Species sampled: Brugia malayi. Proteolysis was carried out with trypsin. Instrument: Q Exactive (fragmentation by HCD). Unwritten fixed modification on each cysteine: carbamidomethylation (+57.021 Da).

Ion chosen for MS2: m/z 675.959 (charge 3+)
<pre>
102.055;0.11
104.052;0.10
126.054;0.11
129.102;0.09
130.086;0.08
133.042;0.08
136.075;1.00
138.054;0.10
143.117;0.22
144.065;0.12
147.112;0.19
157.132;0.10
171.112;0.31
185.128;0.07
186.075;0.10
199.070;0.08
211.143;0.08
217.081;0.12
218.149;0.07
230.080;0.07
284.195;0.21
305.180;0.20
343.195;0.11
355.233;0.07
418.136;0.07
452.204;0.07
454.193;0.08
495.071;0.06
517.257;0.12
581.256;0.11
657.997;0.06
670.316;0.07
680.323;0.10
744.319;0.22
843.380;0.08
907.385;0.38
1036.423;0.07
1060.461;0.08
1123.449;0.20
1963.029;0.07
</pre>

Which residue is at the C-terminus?
K, that is, lysine.

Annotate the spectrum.
imm E at 102.055, imm M at 104.052, y1-H2O at 129.102, y1-NH3 at 130.086, imm C(cam) at 133.042, imm Y at 136.075, a2 at 143.117, y1 at 147.112, int(AI-CO) at 157.132, b2 at 171.112, int(AI) at 185.128, int(SE-H2O) at 199.070, int(SE) at 217.081, y2 at 218.149, b3 at 284.195, y3 at 305.180, b4 at 355.233, int(DCAA) at 418.136, y7++ at 454.193, y5-CH4SO at 517.257, y5 at 581.256, y6-CH4SO at 680.323, y6 at 744.319, y7-CH4SO at 843.380, y7 at 907.385, y8 at 1036.423, y9 at 1123.449

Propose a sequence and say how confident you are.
{"VAIAMDCAASEYYM(+15.99)ESAK": 0.99}

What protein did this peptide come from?
Enolase (W5XWA0), residues 240 to 257 (not unique: other genes encoding it, 2).

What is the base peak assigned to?
m/z: 136.075 | Ion: imm Y | Description: the immonium ion of tyrosine

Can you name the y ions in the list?
y1, y2, y3, y5, y6, y7, y8 and y9.

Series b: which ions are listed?
b2, b3 and b4.